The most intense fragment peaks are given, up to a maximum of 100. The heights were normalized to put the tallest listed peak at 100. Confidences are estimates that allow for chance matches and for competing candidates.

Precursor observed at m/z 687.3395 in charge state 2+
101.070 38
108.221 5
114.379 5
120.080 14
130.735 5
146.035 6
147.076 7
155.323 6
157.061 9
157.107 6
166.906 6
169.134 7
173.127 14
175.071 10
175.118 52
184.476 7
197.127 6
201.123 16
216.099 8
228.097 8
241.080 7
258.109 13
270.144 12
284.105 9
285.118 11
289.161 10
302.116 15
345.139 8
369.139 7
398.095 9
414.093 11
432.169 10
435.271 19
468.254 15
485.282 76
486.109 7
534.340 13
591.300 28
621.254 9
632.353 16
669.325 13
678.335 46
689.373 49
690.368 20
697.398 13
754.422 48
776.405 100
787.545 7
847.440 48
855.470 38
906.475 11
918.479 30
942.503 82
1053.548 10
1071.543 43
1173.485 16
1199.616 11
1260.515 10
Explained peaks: 101.070 imm Q, 120.080 imm F, 147.076 a2, 157.061 b2-H2O, 157.107 y1-H2O, 175.071 b2, 175.118 y1, 216.099 int. SQ, 258.109 int. QE, 285.118 b3-H2O, 345.139 int. SQE, 432.169 b4, 435.271 y3, 534.340 y4, 591.300 y10-H2O++, 678.335 p-H2O++, 697.398 y5, 754.422 y6, 855.470 y7, 942.503 y8, 1071.543 y9, 1199.616 y10
Call: SSQESTGYVFLR (99%)
Modifications: none
Elemental formula: C60H92N16O21
Explained intensity: 46%

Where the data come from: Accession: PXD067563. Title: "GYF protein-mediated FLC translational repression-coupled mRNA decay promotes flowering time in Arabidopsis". The sample derives from Arabidopsis thaliana. Experimental condition: material: seedlings; time: 1 week old; genotype: wild type; treatment: GFP-Trap pull-down; extract: GFP-Trap immunoprecipitate, on-bead digest. The proteins had been digested by trypsin. The instrument was Orbitrap Eclipse, and the fragmentation method was HCD.